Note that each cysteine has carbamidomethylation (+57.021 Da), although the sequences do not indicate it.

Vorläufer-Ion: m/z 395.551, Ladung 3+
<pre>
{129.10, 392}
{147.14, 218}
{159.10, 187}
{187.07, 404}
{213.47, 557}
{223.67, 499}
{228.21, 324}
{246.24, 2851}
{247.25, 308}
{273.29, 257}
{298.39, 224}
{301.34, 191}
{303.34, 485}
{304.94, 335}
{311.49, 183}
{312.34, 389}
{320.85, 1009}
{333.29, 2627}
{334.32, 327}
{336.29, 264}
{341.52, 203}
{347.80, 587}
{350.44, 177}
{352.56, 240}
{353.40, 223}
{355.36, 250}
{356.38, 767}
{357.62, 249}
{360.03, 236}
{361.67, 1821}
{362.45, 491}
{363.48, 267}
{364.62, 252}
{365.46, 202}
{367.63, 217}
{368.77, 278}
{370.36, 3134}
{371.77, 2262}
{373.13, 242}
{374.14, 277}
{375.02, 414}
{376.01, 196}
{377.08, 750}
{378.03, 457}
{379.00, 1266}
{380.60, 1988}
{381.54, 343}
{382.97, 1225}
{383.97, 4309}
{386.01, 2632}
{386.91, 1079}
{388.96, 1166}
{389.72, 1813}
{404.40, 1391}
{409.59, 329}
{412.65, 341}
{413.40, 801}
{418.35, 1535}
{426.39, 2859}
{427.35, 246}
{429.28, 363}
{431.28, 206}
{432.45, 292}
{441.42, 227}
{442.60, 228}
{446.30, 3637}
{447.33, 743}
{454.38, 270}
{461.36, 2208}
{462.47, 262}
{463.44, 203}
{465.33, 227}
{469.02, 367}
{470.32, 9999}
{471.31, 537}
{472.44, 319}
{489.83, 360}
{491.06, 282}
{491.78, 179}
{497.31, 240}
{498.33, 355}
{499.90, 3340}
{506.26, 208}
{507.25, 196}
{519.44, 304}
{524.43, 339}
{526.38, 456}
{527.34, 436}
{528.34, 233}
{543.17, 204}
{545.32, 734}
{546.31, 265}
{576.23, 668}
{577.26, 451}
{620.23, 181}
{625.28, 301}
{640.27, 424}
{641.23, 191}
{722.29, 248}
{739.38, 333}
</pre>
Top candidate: GEKNPNVISAR
Confidence in the match: 99%
Elemental formula: C49H85N17O17
Calculated monoisotopic mass: 1183.6309 Da
Explained intensity: 44%
Bond coverage: 7 of 10
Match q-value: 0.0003
Precursor neutral mass: 1183.631 Da
Order not shown by the fragments: G1-E2, K3-N4, A10-R11
Fragment ions: 187.07 b2 | 246.24 y2 | 320.85 b6^2 | 333.29 y3 | 370.36 b7^2 | 379.00 y7^2 | 389.72 parent-H2O^3 | 446.30 y4 | 447.33 y4 13C | 461.36 b9-H2O^2 | 470.32 b9^2 | 499.90 y9^2 | 526.38 b5 | 545.32 y5 | 546.31 y5 13C | 640.27 b6 | 641.23 b6 13C

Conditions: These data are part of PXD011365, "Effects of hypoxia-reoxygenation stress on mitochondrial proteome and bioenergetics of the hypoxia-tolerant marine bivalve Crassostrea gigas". Derived from Magallana gigas. The sample: material: gill mitochondria; extract: phosphoprotein-enriched mitochondrial proteins. The proteins had been digested by trypsin. Dissociation method: CID. Fragments were measured at unit resolution, so match them within 0.5 m/z.